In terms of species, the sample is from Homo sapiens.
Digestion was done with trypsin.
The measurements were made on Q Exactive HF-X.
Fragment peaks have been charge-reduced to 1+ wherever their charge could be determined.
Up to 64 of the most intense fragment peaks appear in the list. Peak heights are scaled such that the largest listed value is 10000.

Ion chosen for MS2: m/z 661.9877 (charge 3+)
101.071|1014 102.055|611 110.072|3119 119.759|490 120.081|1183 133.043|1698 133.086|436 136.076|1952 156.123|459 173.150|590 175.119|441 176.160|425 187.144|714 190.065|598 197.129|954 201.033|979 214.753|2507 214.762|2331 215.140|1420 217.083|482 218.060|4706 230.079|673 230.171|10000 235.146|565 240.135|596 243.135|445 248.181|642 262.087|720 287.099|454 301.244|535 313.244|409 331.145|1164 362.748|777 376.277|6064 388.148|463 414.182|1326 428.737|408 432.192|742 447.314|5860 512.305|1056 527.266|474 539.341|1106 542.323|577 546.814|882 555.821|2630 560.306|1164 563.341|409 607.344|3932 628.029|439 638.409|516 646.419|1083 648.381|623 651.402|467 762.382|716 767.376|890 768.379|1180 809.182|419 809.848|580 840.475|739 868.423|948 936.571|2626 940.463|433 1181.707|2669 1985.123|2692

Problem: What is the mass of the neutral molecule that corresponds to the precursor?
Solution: 1982.941 Da; that is (m/z − 1.00728) times 3.

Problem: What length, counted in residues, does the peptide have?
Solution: 17 residues long.

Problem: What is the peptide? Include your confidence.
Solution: GC(+57.02)ITIIGGGDTATC(+57.02)C(+57.02)AK(+229.16)
Reliability: very strong
Other contenders: none

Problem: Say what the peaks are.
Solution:
m/z 376.277: y1 +K(+229.16)
m/z 447.314: y2 +A
m/z 607.344: y3 +C(+57.02)
m/z 767.376: y4 +C(+57.02)
m/z 868.423: y5 +T
m/z 218.060: b2 +GC(+57.02)
m/z 331.145: b3 +I
m/z 432.192: b4 +T
m/z 768.379: y13-NH3^2
m/z 414.182: b4-H2O
m/z 527.266: b5-H2O
m/z 190.065: a2
m/z 230.079: internal GGD
m/z 287.099: internal GGGD
m/z 133.043: imm(C(cam))
m/z 230.171: whole tag

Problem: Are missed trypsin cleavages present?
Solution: No, none.

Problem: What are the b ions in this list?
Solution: b2, b3 and b4.